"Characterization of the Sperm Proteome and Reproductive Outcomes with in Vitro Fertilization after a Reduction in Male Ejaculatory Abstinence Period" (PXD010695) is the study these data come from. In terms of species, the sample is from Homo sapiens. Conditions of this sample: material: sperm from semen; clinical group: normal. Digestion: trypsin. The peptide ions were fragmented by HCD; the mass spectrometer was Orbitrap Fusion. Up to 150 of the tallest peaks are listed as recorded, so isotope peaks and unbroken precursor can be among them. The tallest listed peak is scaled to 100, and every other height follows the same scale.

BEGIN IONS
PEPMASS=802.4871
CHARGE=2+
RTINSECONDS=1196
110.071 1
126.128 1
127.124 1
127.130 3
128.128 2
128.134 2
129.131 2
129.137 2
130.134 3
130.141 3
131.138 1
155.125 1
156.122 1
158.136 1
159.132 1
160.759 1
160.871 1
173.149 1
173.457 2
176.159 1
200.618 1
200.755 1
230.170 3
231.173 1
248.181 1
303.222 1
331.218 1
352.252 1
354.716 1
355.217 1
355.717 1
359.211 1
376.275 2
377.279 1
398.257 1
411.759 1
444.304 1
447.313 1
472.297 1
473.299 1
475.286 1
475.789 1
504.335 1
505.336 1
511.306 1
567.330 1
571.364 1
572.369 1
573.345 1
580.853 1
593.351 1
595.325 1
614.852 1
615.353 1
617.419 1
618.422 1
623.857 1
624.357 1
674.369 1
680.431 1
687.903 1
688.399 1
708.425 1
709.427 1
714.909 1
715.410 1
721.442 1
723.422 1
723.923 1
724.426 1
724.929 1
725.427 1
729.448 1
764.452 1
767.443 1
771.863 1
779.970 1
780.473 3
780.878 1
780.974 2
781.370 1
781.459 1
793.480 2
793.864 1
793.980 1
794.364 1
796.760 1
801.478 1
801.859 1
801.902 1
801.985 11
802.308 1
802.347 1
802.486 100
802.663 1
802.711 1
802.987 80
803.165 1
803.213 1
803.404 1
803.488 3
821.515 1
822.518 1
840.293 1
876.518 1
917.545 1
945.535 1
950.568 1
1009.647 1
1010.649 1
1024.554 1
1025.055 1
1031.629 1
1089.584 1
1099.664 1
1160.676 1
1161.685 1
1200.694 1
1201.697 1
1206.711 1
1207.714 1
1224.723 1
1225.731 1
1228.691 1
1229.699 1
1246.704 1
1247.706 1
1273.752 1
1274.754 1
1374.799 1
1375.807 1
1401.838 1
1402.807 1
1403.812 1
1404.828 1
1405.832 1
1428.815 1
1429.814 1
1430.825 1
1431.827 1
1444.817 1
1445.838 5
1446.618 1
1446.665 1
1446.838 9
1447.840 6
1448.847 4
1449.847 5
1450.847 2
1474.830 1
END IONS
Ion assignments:
| m/z | ion |
|---|---|
| 376.275 | y1 |
| 674.369 | y3 |
| 1031.629 | y4 |
| 1160.676 | y5 |
| 1273.752 | y6 |
| 331.218 | b1 |
| 444.304 | b2 |
| 573.345 | b3 |
| 1228.691 | b6 |
| 614.852 | b6 2+ |
| 303.222 | a1 |
| 1200.694 | a6 |
| 793.480 | precursor-H2O 2+ |
| 802.486 | precursor 2+ |
| 230.170 | intact tag |
| 126.128 | reporter |
| 127.124 | reporter |
| 127.130 | reporter |
| 128.128 | reporter |
| 128.134 | reporter |
| 129.131 | reporter |
| 129.137 | reporter |
| 130.134 | reporter |
| 130.141 | reporter |
| 131.138 | reporter |
| 231.173 | intact tag 13C |
| 377.279 | y1 13C |
| 615.353 | b6 2+ 13C |
| 793.980 | precursor-H2O 2+ 13C |
| 802.987 | precursor 2+ 13C |
| 1161.685 | y5 13C |
| 1201.697 | a6 13C |
| 1229.699 | b6 13C |
| 1274.754 | y6 13C |
Candidates, best first:
1. (tmt)-TIEK(tmt)FEK(tmt) with a sodium ion in place of a proton (+21.982 Da); the site is not settled (low, 40%)
Neutral mass: 1602.960 Da